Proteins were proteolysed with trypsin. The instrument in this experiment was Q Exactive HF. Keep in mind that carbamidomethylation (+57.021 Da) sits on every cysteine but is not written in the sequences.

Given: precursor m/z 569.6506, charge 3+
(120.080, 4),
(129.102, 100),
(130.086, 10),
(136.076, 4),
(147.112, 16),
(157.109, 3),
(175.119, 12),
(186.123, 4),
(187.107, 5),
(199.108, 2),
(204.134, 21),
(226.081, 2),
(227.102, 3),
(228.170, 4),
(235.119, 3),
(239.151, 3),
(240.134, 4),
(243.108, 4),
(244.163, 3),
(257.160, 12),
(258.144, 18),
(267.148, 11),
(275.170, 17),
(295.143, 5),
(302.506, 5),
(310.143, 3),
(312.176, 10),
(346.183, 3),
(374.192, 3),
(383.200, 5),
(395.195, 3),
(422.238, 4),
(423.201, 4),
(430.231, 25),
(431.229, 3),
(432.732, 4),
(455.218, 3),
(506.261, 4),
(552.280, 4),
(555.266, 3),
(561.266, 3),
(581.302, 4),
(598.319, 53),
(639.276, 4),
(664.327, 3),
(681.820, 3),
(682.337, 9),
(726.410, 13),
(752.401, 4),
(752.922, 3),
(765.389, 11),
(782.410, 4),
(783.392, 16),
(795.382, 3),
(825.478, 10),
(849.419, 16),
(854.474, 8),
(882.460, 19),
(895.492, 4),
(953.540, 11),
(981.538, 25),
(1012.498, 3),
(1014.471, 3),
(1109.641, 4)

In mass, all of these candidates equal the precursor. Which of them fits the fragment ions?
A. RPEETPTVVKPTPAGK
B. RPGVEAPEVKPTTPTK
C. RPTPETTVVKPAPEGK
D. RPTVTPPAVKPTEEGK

Candidate C: RPTPETTVVKPAPEGK. b and y ions with a match: 5 for A, 1 for B, 12 for C and 3 for D.

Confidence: secure, 99%
Matched peaks: 129.102: y1-H2O, 598.319: y6, 430.231: y4, 981.538: b9, 204.134: y2, 882.460: b8, 783.392: b7, 147.112: y1, 726.410: y7, 953.540: a9, 765.389: b7-H2O, 130.086: y1-NH3, 825.478: y8, 854.474: a8, 383.200: b7-H2O++, 187.107: y2-NH3, 581.302: b5, 186.123: y2-H2O, 432.732: b8-H2O++, 228.170: int. VK, 752.401: b14++, 1109.641: b10, 227.102: int. PE, 395.195: int. PAPE, 199.108: int. PT